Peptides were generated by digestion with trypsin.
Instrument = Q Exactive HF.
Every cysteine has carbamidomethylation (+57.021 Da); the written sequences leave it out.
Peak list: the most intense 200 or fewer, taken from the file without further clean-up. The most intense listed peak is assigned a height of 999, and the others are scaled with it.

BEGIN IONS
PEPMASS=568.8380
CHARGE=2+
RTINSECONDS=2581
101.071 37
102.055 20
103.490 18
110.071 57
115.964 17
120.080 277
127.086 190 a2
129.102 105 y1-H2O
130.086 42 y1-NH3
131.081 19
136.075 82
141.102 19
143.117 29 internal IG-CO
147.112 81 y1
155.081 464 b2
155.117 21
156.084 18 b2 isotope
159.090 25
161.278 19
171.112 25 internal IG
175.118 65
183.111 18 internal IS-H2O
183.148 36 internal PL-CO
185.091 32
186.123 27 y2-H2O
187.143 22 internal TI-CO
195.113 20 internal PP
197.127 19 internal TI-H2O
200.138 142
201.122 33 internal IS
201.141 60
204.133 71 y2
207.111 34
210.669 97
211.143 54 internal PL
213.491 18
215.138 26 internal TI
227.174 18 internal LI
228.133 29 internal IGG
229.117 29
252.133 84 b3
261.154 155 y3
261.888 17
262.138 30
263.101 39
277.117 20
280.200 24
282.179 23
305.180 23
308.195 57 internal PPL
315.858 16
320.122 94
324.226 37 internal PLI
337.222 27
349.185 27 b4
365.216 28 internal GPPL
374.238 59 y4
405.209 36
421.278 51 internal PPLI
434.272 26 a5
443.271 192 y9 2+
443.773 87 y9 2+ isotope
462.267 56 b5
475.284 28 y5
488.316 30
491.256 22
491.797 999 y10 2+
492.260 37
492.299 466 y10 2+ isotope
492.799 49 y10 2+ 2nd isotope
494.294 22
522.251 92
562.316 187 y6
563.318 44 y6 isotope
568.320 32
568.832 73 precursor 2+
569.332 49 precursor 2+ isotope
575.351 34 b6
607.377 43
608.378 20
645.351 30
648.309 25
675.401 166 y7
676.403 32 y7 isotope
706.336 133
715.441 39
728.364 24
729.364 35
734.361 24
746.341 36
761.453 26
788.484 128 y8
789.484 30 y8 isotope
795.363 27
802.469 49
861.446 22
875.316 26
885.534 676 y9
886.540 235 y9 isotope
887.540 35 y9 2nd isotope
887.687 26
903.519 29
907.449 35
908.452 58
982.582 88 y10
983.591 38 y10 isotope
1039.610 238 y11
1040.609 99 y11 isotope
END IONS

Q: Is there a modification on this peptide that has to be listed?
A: Nope.

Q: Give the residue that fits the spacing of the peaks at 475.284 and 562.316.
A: Measured gap 87.032 versus residue mass 87.032: a match to serine (S).

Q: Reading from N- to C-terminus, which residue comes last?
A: Lysine, symbol K.

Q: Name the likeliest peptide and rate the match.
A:
#1 PGPPLISTIGGK (confident)